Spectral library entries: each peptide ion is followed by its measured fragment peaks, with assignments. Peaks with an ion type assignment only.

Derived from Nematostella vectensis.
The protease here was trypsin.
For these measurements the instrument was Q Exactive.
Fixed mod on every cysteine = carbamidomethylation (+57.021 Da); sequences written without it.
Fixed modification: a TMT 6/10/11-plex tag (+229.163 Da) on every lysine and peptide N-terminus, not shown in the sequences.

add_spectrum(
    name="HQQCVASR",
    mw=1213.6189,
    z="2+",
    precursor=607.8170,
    m_z=[110.071,112.087,158.092,175.118,230.169,245.123,333.187,339.232,367.227,392.190,495.285,599.298,623.345,720.342,783.370,848.402],
    y=[21,17,17,75,100,12,11,37,47,37,16,11,24,13,21,43],
    assignment=["Imm-H","Imm-R-NH3","y1-NH3+","y1+","whole tag","y2-NH3+","y3+","a1+","b1+","b4++","b2+","parent-NH3++","b3+","y6+","b4+","y7+"]
)
Confidence: confident

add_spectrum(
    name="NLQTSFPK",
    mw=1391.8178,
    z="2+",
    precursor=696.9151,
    m_z=[101.071,120.081,230.169,242.149,316.217,344.212,376.274,429.301,457.296,473.327,557.358,585.353,620.395,658.406,668.387,686.400,687.909,688.400,707.425,745.437,755.421,773.432,790.462,808.473,892.504,902.489,903.472,918.520,920.500,936.531,1049.615],
    y=[2,5,69,1,9,48,14,17,26,100,6,30,15,4,2,15,12,25,17,5,10,24,2,21,16,14,2,3,24,11,11],
    assignment=["Imm-Q","Imm-F","whole tag","int. LQ","a1+","b1+","y1+","a2+","b2+","y2+","a3+","b3+","y3+","a4+","b4-H2O+","b4+","parent-H2O++","parent-NH3++","y4+","a5+","b5-H2O+","b5+","y5-H2O+","y5+","a6+","b6-H2O+","b6-NH3+","y6-H2O+","b6+","y6+","y7+"]
)
Confidence: confident